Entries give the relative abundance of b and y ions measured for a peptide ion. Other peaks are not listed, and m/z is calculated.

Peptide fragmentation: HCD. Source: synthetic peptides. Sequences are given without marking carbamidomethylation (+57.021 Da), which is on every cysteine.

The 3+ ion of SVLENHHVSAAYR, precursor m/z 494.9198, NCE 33
* 175.119   7 (y1)
* 187.108   29 (b2)
* 300.192   2 (b3)
* 338.182   2 (y2)
* 402.212   12 (y7^2+)
* 409.219   5 (y3)
* 470.741   20 (y8^2+)
* 480.257   7 (y4)
* 527.763   19 (y9^2+)
* 567.289   37 (y5)
* 592.284   23 (y10^2+)
* 648.826   100 (y11^2+)
* 666.357   31 (y6)
* 698.360   2 (y12^2+)
* 803.416   37 (y7)
* 817.395   3 (b7)
* 940.475   4 (y8)
* 1054.518   2 (y9)

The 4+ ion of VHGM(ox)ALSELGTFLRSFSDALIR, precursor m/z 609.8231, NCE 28
* 175.119   3 (y1)
* 237.135   3 (b2)
* 256.618   1 (b5^2+)
* 313.160   6 (b6^2+)
* 356.676   7 (b7^2+)
* 421.197   7 (b8^2+)
* 472.324   4 (y4)
* 477.739   2 (b9^2+)
* 506.250   1 (b10^2+)
* 512.229   19 (b5)
* 532.635   1 (y14^3+)
* 532.796   3 (y9^2+)
* 556.774   1 (b11^2+)
* 587.351   1 (y5)
* 589.338   9 (y10^2+)
* 604.660   3 (y16^3+)
* 625.313   14 (b6)
* 662.872   14 (y11^2+)
* 674.383   3 (y6)
* 712.345   6 (b7)
* 713.396   22 (y12^2+)
* 741.907   100 (y13^2+)
* 798.449   23 (y14^2+)
* 841.387   32 (b8)
* 862.970   8 (y15^2+)
* 906.486   19 (y16^2+)
* 954.471   2 (b9)
* 1011.493   3 (b10)

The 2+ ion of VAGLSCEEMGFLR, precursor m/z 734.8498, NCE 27
* 171.113   20 (b2)
* 175.119   7 (y1)
* 228.134   43 (b3)
* 288.203   7 (y2)
* 341.218   9 (b4)
* 428.250   3 (b5)
* 435.271   4 (y3)
* 492.293   17 (y4)
* 521.228   6 (y8^2+)
* 564.744   12 (y9^2+)
* 588.281   1 (b6)
* 621.286   4 (y10^2+)
* 623.333   16 (y5)
* 649.797   9 (y11^2+)
* 685.316   13 (y12^2+)
* 717.324   2 (b7)
* 752.376   20 (y6)
* 846.366   2 (b8)
* 881.419   24 (y7)
* 977.407   1 (b9)
* 1034.428   1 (b10)
* 1041.449   38 (y8)
* 1128.481   100 (y9)
* 1181.497   1 (b11)
* 1241.565   6 (y10)
* 1298.587   27 (y11)
* 1369.624   5 (y12)

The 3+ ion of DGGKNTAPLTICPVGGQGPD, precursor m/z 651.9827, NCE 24
* 134.045   15 (y1)
* 231.098   73 (y2)
* 288.119   58 (y3)
* 371.180   15 (b8^2+)
* 416.178   8 (y4)
* 478.246   27 (b10^2+)
* 530.221   22 (y6)
* 573.263   11 (b6)
* 614.803   15 (b12^2+)
* 644.300   67 (b7)
* 726.342   100 (y8)
* 854.437   25 (b9)
* 862.425   17 (b18^2+)
* 862.935   15 (y17^2+)
* 886.372   42 (y9)
* 955.484   30 (b10)
* 1068.568   25 (b11)